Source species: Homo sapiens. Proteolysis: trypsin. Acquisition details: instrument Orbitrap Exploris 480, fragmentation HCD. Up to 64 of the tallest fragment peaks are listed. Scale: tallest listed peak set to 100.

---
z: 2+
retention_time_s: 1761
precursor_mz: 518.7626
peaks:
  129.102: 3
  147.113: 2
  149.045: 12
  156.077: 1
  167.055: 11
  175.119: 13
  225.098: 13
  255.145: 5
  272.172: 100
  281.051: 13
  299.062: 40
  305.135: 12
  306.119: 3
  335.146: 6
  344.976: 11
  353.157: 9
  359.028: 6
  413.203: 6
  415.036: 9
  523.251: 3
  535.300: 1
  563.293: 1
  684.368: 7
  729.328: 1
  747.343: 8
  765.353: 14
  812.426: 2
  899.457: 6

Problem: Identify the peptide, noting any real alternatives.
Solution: {"HSQPLSDPR": "very strong, 99%"}

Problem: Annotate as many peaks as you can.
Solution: y1 175.119 | y2 272.172 | y6 684.368 | y7 812.426 | y8 899.457 | b2 225.098 | b3 353.157 | b5 563.293 | b7 765.353 | y2-NH3 255.145 | b3-H2O 335.146 | b7-H2O 747.343 | a5 535.300 | internal PLSD 413.203

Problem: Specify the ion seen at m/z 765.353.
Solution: The ion at m/z 765.353 is b7, corresponding to the first 7 residues (HSQPLSD), charge 1+.

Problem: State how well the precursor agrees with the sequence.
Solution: By calculation the m/z is 518.7622, which means an error of +0.9 ppm.

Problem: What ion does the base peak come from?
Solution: m/z 272.172: y2, the last 2 residues (PR), charge 1+.